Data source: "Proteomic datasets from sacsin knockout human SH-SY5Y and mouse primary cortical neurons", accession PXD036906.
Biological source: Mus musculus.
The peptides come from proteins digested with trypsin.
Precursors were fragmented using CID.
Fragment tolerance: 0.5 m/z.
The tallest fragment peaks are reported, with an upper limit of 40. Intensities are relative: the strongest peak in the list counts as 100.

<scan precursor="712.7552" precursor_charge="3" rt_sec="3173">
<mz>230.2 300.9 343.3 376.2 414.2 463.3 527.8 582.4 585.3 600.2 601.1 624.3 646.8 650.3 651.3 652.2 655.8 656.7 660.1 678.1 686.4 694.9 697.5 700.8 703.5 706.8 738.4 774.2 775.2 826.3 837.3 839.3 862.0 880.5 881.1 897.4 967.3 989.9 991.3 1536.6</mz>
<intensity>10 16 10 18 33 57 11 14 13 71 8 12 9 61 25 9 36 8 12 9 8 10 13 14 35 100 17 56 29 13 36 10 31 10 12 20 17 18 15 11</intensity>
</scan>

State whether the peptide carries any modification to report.
Yes. Present: a TMT 6/10/11-plex tag on the N-terminus and a TMT 6/10/11-plex tag on K15.

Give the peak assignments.
300.9 -> y3^2, 376.2 -> y1, 414.2 -> b2, 463.3 -> y2, 527.8 -> b8^2, 585.3 -> y8^2, 600.2 -> y3, 601.1 -> y3 isotope, 624.3 -> b4, 646.8 -> b10-18^2, 655.8 -> b10^2, 703.5 -> b11-18^2, 706.8 -> precursor-18^3, 738.4 -> b5, 826.3 -> y5, 837.3 -> b13^2, 839.3 -> b6, 862.0 -> y13^2, 881.1 -> b14^2, 897.4 -> y14^2

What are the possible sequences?
[TMT6plex]-LAPLNTQSQQLIHSK[TMT6plex]
Match confidence: 99%

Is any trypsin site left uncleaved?
No.